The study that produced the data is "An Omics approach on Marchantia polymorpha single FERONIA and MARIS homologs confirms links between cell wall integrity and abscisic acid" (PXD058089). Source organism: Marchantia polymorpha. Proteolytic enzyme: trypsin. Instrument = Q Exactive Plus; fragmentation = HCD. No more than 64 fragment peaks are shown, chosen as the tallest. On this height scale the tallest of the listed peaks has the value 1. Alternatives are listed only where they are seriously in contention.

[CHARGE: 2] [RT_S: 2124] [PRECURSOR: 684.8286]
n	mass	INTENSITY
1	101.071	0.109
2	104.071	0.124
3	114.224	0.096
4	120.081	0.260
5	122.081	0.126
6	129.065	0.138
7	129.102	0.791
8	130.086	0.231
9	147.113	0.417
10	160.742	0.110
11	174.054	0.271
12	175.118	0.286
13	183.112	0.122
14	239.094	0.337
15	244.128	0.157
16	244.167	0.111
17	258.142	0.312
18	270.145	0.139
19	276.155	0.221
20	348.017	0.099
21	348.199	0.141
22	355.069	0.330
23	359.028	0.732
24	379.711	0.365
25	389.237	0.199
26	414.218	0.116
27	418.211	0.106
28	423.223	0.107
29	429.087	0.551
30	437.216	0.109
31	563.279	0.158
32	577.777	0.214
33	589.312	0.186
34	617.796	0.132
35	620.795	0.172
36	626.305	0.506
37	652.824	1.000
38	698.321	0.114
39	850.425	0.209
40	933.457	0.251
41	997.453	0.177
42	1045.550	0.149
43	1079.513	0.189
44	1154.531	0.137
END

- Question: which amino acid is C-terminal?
  Lysine (K).

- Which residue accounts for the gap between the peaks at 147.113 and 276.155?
  Observed difference: 129.042. Matching residue: glutamate (E). Residue mass: 129.043.

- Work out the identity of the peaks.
  y1 = 147.113 | y2 = 276.155 | y3 = 389.237 | y5 = 589.312 | y7 = 850.425 | y8 = 997.453 | y9^2 = 563.279 | y10^2 = 620.795 | b2 = 129.065 | y1-H2O = 129.102 | y1-NH3 = 130.086 | y2-H2O = 258.142 | y8-CH4SO = 933.457 | a2 = 101.071 | p-CH4SO^2 = 652.824 | immonium F = 120.081

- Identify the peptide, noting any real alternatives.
  GADKM[Oxidation]NFAEIEK
Confidence: 0.99
Also possible: n/a

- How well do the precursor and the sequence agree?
  The theoretical m/z is 684.8268, which gives an error of +2.6 ppm.

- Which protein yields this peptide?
  dihydrolipoyllysine-residue succinyltransferase (AXG93_3426s1290, A0A176VF59), residues 349 to 360 (not unique: other genes encoding it, 1).